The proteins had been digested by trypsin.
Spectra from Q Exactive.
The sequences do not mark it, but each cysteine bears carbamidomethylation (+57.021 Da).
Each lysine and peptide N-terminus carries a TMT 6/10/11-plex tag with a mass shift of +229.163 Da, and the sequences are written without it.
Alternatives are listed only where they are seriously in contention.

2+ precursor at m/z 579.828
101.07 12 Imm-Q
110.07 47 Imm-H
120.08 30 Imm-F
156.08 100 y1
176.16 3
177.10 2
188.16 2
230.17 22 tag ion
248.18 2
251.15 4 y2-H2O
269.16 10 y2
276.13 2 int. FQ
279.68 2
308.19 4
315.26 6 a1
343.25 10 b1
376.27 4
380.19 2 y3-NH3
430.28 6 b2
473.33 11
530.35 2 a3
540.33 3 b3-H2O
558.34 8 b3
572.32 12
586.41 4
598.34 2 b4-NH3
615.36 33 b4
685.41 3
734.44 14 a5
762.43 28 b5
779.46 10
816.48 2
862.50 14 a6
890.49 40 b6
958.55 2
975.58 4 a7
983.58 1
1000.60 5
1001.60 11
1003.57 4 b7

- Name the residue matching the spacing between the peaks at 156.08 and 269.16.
  A difference of 113.08 is observed; it matches leucine or isoleucine (L/I), residue mass 113.08.

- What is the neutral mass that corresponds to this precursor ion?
  Subtract 1.00728 from the m/z and multiply the result by 2: 1157.641 Da.

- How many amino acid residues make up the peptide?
  8 amino acid residues.

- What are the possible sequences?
  1. LSQGFQIH - 99%

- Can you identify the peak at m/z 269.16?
  It is y2 at m/z 269.16: the last 2 residues (IH), charge 1+.

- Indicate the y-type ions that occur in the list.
  y1 and y2.

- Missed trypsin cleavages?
  Missed sites: 0.